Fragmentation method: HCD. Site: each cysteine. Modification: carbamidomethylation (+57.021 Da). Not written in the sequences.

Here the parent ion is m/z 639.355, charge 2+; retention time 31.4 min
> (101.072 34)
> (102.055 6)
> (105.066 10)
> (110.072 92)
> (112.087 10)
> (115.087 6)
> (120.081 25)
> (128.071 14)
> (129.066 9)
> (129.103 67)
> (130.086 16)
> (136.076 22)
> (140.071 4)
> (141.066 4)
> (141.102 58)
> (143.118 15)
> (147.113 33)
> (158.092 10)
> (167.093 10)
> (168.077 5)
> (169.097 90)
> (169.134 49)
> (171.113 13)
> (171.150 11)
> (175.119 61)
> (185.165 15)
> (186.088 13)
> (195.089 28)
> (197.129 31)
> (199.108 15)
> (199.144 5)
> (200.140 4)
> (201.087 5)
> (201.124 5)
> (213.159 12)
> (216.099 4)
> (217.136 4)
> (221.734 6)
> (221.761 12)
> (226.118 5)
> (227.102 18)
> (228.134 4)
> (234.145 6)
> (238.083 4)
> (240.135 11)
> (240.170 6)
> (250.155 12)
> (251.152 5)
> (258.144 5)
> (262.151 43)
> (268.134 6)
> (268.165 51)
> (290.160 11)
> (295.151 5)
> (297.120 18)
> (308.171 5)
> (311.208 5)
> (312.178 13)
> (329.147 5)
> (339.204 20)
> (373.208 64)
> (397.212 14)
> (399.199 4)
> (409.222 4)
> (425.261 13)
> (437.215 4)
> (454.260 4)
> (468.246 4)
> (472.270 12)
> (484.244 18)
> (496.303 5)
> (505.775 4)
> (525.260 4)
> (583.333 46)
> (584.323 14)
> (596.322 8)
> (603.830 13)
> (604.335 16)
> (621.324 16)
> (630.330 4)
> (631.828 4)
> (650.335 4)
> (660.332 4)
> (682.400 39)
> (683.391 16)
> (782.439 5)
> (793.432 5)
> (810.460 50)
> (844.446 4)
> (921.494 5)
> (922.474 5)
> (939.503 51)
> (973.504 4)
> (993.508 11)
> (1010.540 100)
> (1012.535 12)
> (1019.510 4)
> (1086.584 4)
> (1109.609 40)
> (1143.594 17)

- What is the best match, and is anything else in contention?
  APVAEQVSALHR (almost certain, 99%)

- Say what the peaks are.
  y1 175.12, y2 312.18, y3 425.26, y4 496.30, y5 583.33, y6 682.40, y7 810.46, y8 939.50, y9 1010.54, y9(2+) 505.78, y10 1109.61, y11(2+) 603.83, b2 169.10, b3 268.17, b4 339.20, b5 468.25, y1-NH3 158.09, y2-NH3 295.15, y7-NH3 793.43, y8-H2O 921.49, y8-NH3 922.47, y9-NH3 993.51, b3-H2O 250.16, a2 141.10, a3 240.17, a4 311.21, int. VA-CO 143.12, int. PV-CO 169.13, int. VA 171.11, int. PV 197.13, int. QV-CO 200.14, int. AE 201.09, int. QV 228.13, int. VSA-H2O 240.14, int. LH 251.15, int. VSA 258.14, int. AEQ 329.15, int. PVAE 397.21, int. SALH 409.22, immonium Q 101.07, immonium E 102.06, immonium H 110.07, immonium R-NH3 112.09, y11(2+) 13C 604.34

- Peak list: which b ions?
  b2, b3, b4 and b5.

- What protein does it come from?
  Beta-ureidopropionase (UPB1, Q9UBR1), residues 87 to 98.

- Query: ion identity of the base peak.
  You are looking at y9 at m/z 1010.540, which corresponds to the last 9 residues (AEQVSALHR), charge 1+.

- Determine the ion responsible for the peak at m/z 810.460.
  m/z: 810.460 | Ion: y7 | Description: the last 7 residues (QVSALHR), charge 1+